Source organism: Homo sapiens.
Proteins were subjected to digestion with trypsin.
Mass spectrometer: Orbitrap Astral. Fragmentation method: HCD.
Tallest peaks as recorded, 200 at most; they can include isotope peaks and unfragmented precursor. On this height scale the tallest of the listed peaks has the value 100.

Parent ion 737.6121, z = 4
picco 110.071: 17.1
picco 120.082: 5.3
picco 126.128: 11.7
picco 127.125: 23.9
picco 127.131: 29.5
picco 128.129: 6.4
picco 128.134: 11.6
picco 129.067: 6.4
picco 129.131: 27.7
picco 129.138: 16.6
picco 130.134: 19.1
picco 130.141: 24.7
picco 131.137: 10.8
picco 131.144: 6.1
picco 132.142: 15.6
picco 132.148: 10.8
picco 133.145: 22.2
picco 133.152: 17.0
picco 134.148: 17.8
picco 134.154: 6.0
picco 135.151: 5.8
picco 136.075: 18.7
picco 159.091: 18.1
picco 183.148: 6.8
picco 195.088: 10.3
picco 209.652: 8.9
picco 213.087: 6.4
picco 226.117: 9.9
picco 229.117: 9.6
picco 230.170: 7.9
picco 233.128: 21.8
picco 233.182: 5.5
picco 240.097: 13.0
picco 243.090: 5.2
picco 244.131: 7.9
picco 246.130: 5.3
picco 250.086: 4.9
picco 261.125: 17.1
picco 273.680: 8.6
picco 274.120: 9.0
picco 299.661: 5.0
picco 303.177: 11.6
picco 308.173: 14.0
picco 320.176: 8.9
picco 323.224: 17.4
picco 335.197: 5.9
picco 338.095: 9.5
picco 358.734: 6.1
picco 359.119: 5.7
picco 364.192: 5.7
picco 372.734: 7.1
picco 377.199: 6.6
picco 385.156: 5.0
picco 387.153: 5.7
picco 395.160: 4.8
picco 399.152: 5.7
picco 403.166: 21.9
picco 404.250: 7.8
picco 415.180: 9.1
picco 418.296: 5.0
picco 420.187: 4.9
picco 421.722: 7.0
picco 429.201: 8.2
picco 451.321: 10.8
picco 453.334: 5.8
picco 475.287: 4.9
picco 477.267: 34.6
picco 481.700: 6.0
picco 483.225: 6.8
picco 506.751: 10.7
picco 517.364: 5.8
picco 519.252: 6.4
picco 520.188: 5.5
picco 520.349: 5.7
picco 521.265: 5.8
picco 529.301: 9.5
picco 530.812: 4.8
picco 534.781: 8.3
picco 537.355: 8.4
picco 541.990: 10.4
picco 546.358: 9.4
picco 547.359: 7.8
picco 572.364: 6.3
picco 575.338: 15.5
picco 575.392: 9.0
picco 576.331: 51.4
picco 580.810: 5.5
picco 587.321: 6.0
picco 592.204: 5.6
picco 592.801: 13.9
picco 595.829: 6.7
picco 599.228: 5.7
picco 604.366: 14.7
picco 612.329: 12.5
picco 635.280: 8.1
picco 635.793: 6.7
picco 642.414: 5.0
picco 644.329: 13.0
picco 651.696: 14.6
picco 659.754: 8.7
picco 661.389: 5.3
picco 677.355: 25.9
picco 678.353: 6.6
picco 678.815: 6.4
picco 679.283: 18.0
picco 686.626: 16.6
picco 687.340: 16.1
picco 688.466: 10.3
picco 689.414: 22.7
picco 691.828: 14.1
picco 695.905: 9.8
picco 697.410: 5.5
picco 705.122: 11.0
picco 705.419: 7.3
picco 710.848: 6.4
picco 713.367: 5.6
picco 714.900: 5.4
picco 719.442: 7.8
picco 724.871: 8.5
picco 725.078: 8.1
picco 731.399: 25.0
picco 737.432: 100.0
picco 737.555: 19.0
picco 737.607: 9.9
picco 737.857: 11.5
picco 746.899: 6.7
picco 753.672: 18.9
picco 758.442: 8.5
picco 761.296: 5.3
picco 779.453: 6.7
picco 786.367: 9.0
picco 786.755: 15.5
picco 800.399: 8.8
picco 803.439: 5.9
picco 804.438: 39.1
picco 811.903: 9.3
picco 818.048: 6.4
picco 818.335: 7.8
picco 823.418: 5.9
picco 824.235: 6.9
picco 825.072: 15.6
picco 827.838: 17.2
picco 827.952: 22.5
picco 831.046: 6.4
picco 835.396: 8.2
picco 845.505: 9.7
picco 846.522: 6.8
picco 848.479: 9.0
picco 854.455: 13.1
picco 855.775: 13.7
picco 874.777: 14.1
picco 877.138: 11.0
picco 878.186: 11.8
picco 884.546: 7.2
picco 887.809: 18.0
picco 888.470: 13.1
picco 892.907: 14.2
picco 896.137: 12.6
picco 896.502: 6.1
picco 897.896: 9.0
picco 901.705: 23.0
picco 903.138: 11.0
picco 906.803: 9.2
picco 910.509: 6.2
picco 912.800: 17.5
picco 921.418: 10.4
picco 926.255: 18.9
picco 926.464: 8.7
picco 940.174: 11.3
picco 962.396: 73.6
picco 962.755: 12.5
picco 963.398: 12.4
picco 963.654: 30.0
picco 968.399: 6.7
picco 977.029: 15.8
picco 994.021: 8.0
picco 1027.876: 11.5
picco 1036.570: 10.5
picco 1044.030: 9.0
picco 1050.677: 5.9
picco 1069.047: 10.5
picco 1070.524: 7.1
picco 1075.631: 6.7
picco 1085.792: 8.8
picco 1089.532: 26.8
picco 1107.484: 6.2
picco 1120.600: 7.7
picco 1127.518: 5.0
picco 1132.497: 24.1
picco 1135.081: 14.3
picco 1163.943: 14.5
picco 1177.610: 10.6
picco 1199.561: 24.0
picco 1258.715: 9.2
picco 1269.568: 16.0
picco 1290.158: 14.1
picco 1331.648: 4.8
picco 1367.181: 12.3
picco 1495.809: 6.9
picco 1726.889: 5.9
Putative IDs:
1. (tmtpro)-GDVIDPYVC(cam)IEIHGIPADC(cam)SEQR: high
Calculated monoisotopic mass: 2946.4176 Da
Precursor mass error: +0.6 ppm
Intensity explained: 32%
Bond coverage: 12 of 22
Order not fixed by the main ion series: G1-D2, P6-V8, C9-E11, G14-I15, P16-D18, S20-E21, Q22-R23
Fragment ions: 110.071 H immonium | 126.128 tag reporter | 127.125 tag reporter | 127.131 tag reporter | 128.129 tag reporter | 128.134 tag reporter | 129.131 tag reporter | 129.138 tag reporter | 130.134 tag reporter | 130.141 tag reporter | 131.137 tag reporter | 131.144 tag reporter | 132.142 tag reporter | 132.148 tag reporter | 133.145 tag reporter | 133.152 tag reporter | 134.148 tag reporter | 134.154 tag reporter | 135.151 tag reporter | 136.075 Y immonium | 303.177 y2 | 308.173 internal IHG | 385.156 internal C(cam)IE-H2O | 403.166 internal C(cam)IE | 477.267 b2 | 481.700 y8++ | 519.252 y4 | 576.331 b3 | 635.280 y11++ | 679.283 y5 | 689.414 b4 | 691.828 y12++ | 737.607 prec++++ | 737.857 prec++++ M+1 | 753.672 y19+++ | 804.438 b5 | 892.907 y15++ | 962.396 y8 | 963.398 y8 M+1 | 1132.497 y10 | 1135.081 b18++ | 1269.568 y11